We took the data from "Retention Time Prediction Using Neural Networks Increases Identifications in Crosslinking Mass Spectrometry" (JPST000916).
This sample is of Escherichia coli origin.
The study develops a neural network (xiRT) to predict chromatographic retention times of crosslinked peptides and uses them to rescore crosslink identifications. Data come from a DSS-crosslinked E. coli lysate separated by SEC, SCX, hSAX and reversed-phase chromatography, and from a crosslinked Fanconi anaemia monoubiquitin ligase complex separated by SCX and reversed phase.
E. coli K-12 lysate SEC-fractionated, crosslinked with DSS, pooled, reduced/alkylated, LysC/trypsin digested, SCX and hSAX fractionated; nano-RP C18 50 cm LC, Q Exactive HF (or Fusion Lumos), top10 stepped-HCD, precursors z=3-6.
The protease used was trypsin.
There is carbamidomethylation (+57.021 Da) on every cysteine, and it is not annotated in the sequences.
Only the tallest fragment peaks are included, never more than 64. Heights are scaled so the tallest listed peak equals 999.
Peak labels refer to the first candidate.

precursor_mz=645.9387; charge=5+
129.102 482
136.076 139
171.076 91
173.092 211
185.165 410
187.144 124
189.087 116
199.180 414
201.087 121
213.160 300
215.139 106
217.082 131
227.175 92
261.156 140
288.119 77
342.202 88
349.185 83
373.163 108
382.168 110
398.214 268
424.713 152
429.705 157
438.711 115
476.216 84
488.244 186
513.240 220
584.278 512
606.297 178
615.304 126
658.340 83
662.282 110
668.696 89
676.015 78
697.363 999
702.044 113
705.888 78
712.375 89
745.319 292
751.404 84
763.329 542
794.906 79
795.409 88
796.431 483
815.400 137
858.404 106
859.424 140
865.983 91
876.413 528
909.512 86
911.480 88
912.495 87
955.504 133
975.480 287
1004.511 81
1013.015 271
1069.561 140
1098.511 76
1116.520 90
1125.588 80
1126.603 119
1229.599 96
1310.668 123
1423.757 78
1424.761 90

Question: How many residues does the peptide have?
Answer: Peptide length = 30 residues.

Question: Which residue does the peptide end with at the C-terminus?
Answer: It is lysine (K).

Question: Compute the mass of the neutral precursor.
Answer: 3224.657 Da, which is the difference m/z − 1.00728 multiplied by 5.

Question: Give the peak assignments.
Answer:
y2 +NK	261.156
y3 +H	398.214
y4 +D	513.240
y5 +A	584.278
y6 +I	697.363
y6^2	349.185
y7 +V	796.431
y8 +L	909.512
y10 +DT	1125.588
y12 +NA	1310.668
y13 +L	1423.757
y13^2	712.375
y18^2	955.504
y19^2 +D	1013.015
y20^2 +L	1069.561
b4	476.216
b6 +GE	662.282
b7 +T	763.329
b7^2	382.168
b8 +L	876.413
b8^2	438.711
b9 +V	975.480
b9^2	488.244
y1-H2O	129.102
y19-NH3^2	1004.511
b7-H2O	745.319
b7-H2O^2	373.163
b8-H2O	858.404
b8-H2O^2	429.705
b9-CH4SO	911.480
int EA-CO	173.092
int LV-CO	185.165
int TL-CO	187.144
int DT-CO	189.087
int LL-CO	199.180
int EA	201.087
int LV	213.160
int TL	215.139
int DT	217.082
int LL	227.175
int GET	288.119
int LLD	342.202
y13 13C	1424.761

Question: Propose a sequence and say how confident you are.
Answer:
* M(+15.99)AKEGETLVLLDGTEAKLNADTLVIADHNK (confidence 99%)

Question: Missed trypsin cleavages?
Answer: Missed cleavages: 2; C-terminal to K3 and K17.

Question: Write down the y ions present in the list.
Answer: y2, y3, y4, y5, y6, y7, y8, y10, y12, y13, y18, y19 and y20.

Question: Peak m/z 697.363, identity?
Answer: m/z: 697.363 | Ion: y6 | Description: the last 6 residues (IADHNK), charge 1+

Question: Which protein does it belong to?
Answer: Phenylalanine--tRNA ligase beta subunit (pheT, Q8XE32), residues 280 to 309.